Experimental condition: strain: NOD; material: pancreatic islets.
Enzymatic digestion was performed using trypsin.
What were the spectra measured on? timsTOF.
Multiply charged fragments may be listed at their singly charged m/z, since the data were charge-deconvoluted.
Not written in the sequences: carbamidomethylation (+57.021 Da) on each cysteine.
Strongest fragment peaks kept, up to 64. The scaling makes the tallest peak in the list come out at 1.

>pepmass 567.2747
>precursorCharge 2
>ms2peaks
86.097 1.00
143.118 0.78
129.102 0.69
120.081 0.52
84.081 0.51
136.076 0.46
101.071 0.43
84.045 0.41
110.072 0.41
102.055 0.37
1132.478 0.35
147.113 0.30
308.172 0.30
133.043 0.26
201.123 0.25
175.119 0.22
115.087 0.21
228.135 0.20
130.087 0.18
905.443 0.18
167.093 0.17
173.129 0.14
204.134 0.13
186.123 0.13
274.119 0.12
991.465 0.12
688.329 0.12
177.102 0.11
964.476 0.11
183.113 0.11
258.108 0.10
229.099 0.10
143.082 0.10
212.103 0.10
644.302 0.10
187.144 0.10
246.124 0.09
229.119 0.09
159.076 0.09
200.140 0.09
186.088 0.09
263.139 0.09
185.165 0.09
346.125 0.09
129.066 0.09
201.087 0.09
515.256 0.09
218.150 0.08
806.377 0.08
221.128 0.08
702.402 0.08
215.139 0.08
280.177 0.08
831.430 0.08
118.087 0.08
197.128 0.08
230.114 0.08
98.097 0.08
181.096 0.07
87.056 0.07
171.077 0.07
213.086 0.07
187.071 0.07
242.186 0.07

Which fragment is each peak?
{"86.097": "imm. L/I", "129.102": "y1-H2O", "120.081": "imm. F", "84.081": "imm. K-NH3", "84.045": "imm. E-H2O", "110.072": "imm. H", "102.055": "imm. E", "147.113": "y1", "133.043": "imm. C(cam)", "201.123": "y2-NH3", "115.087": "a2", "130.087": "y1-NH3", "991.465": "y8", "143.082": "b2", "200.140": "y2-H2O", "218.150": "y2", "702.402": "y6", "831.430": "y7"}

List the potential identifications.
AACESFHLAK (confidence 99%)

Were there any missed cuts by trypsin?
It has none.

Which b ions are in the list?
b2.

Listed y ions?
y1, y2, y6, y7 and y8.